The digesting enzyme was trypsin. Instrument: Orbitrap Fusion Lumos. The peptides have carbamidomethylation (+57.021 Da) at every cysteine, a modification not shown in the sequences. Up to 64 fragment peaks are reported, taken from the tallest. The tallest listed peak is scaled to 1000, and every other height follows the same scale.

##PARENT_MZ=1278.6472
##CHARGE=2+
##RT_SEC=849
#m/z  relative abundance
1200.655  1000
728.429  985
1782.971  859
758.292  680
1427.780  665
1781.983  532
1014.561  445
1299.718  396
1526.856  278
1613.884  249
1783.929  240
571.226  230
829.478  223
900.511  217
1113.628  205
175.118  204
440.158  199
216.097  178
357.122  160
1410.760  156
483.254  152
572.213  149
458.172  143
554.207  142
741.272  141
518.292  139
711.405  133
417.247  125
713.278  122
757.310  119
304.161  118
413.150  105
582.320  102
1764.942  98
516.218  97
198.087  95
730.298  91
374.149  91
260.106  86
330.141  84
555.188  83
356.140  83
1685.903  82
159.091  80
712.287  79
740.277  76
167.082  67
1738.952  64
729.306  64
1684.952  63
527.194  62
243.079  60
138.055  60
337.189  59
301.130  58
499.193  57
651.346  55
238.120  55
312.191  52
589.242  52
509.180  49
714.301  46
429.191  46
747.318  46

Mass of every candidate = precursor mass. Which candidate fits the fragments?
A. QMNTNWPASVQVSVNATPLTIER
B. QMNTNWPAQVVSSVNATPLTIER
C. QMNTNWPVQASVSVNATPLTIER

Option A. Matched b and y ions per candidate: 18 for A, 16 for B and 16 for C.

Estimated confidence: secure
Peaks accounted for: [(159.091, "immonium W"), (175.118, "y1"), (198.087, "NT-H2O internal"), (216.097, "NT internal"), (243.079, "b2-NH3"), (260.106, "b2"), (301.130, "NW internal"), (304.161, "y2"), (312.191, "TPL internal"), (330.141, "NTN internal"), (356.140, "b3-H2O"), (357.122, "b3-NH3"), (374.149, "b3"), (417.247, "y3"), (458.172, "b4-NH3"), (483.254, "PASVQ internal"), (516.218, "NTNW internal"), (518.292, "y4"), (571.226, "b5-H2O"), (572.213, "b5-NH3"), (582.320, "PASVQV internal"), (589.242, "b5"), (711.405, "y6-NH3"), (728.429, "y6"), (757.310, "b6-H2O"), (758.292, "b6-NH3"), (829.478, "y7"), (900.511, "y8"), (1014.561, "y9"), (1113.628, "y10"), (1200.655, "y11"), (1299.718, "y12"), (1410.760, "y13-NH3"), (1427.780, "y13"), (1526.856, "y14"), (1613.884, "y15"), (1764.942, "y17-NH3"), (1781.983, "y17")]